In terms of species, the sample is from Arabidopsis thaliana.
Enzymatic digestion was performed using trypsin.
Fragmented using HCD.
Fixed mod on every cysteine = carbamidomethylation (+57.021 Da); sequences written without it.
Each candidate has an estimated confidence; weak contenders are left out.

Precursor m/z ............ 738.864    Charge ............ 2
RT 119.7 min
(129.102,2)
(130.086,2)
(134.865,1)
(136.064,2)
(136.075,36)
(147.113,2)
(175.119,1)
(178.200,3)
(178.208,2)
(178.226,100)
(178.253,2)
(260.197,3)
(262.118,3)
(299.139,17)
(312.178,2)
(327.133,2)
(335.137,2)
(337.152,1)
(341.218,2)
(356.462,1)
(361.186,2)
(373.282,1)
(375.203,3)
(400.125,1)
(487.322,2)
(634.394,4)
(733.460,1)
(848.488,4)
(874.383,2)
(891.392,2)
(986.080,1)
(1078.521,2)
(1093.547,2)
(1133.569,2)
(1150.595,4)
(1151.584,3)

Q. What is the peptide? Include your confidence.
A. {"YYGNMDVFNILK": 0.99}

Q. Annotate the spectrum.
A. [(147.113, "y1"), (260.197, "y2"), (373.282, "y3"), (487.322, "y4"), (634.394, "y5"), (733.460, "y6"), (848.488, "y7"), (1150.595, "y10"), (327.133, "b2"), (129.102, "y1-18"), (130.086, "y1-17"), (1133.569, "y10-17"), (299.139, "a2"), (335.137, "internal YGN"), (341.218, "internal NIL"), (361.186, "internal VFN"), (375.203, "internal FNI"), (136.075, "imm Y")]

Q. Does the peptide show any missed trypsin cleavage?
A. The peptide contains none.

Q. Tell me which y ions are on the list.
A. y1, y2, y3, y4, y5, y6, y7 and y10.

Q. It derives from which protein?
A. Uncharacterized protein At2g31800 (At2g31800, Q9SKC0), residues 150 to 161 (other genes whose proteins hold it: 3).

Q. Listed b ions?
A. b2.